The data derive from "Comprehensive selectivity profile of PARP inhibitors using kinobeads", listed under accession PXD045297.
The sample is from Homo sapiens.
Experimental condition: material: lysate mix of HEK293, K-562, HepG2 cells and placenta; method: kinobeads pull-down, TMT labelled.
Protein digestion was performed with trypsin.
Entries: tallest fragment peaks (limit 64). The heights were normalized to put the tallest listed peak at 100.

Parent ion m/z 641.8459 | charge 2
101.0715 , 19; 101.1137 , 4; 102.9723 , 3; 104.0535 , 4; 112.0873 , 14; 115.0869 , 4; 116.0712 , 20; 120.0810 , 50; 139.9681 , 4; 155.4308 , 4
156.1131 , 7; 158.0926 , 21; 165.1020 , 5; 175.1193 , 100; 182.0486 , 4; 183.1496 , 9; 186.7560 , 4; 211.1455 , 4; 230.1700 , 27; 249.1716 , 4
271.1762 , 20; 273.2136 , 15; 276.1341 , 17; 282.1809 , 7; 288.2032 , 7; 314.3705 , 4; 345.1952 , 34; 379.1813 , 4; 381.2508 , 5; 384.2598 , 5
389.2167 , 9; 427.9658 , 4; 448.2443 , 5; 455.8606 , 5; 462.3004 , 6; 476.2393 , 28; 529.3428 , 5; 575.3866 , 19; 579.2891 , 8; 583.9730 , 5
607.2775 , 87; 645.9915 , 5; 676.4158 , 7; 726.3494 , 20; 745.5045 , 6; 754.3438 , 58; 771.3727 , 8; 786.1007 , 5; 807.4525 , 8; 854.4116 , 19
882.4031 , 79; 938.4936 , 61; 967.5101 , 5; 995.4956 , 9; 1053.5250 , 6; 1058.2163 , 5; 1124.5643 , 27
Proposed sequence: [TMT6plex]-DMMFQLLR - 99%
Modifications: a TMT 6/10/11-plex tag on the N-terminus
Elemental formula: C54[13C]4H96N13[15N]O14S2
Precursor mass error: -0.3 ppm
Intensity explained: 77%
Organism: Homo sapiens
Stretches of unproven order: none
Fragment annotation: 175.1193 y1 +R, 288.2032 y2 +L, 529.3428 y4 +QL, 676.4158 y5 +F, 807.4525 y6 +M, 938.4936 y7 +M, 345.1952 b1 +[TMT6plex]-D, 476.2393 b2 +M, 607.2775 b3 +M, 754.3438 b4 +F, 882.4031 b5 +Q, 995.4956 b6 +L, 158.0926 y1-NH3, 271.1762 y2-NH3, 384.2598 y3-NH3, 448.2443 a2, 579.2891 a3, 726.3494 a4, 854.4116 a5, 276.1341 internal-FQ, 389.2167 internal-FQL, 101.0715 immonium Q, 104.0535 immonium M, 112.0873 immonium R-NH3, 120.0810 immonium F, 230.1700 whole tag